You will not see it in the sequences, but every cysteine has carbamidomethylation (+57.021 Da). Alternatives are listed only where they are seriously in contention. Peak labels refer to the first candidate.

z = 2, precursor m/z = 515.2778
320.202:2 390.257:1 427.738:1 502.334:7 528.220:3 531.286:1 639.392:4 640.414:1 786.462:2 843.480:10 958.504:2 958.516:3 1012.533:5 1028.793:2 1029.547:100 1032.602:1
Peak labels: 1029.55 precursor+ | 843.48 y6+ | 502.33 y3+ | 639.39 y4+ | 958.52 y7+ | 528.22 b5+ | 320.20 y4++ | 786.46 y5+
Possible peptides:
1. ADGFHLK[+86.0368]R (90%)
Mods: hydroxyisobutyrylation on K7
Formula: C46H72N14O13
Mass error: +0.7 ppm
Explained intensity: 90%
Bond coverage: 5 of 7
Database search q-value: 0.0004
Source protein: Cytochrome c oxidase subunit 7A2-like, mitochondrial (Cox7a2l, Q61387)
Taxon: Mus musculus
Neutral mass: 1028.541 Da
Order not shown by the fragments: L6-R8

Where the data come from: Biological source: Mus musculus. Experimental condition: material: kidney. Enzyme: trypsin. Which instrument? timsTOF Pro. The software merged each recognised isotope cluster into one peak at charge 1.